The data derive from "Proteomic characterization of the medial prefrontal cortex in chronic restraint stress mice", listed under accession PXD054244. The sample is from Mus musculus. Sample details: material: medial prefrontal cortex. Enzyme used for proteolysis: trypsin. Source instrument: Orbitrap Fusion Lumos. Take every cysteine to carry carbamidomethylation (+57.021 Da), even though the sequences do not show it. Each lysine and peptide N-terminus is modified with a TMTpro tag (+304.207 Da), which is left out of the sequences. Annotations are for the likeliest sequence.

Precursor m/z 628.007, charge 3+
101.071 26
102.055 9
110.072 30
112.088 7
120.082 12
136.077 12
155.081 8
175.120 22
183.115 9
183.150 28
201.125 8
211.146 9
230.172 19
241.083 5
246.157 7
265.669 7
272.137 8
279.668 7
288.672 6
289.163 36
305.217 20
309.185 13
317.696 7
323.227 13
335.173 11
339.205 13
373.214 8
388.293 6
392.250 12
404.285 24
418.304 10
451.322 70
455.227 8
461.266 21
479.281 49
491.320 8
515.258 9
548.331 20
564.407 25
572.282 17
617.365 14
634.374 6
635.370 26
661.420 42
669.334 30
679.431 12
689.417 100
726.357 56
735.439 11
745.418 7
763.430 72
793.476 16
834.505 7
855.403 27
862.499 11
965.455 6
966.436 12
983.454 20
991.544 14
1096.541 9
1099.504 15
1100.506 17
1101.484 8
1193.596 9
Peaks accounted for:
* 175.12 = y1 +R
* 289.16 = y3 +GG
* 515.26 = y5 +PE
* 572.28 = y6 +G
* 669.33 = y7 +P
* 335.17 = y7++
* 726.36 = y8 +G
* 855.40 = y9 +E
* 983.45 = y10 +Q
* 1096.54 = y11 +L
* 1193.60 = y12 +P
* 392.25 = b1 +S
* 479.28 = b2 +S
* 689.42 = b4 +PL
* 272.14 = y3-NH3
* 965.46 = y10-H2O
* 966.44 = y10-NH3
* 461.27 = b2-H2O
* 548.33 = a3
* 661.42 = a4
* 339.21 = PLQ internal
* 101.07 = immonium Q
* 102.06 = immonium E
* 112.09 = immonium R-NH3
* 305.22 = whole tag
Possible peptides:
1. SSPLPLQEGPGPEGGR, 99%
Modifications: only the fixed ones | Intensity explained: 50% | Backbone bonds with an ion: 12 of 15 | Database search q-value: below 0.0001 | From protein: Coronin-7 (Coro7, Q9D2V7) | Species: Mus musculus | Observed mass: 1880.999 Da | Order taken from the database: P3-L4, P12-E13
Probably mixed in: VSGSQVEVNDIK, charge 3, m/z 628.37; its peaks: y1 451.32, b2 491.32, y2 564.41, b4 635.37, y3 679.43, b5 763.43, y4 793.48, b6 862.50, b7 991.54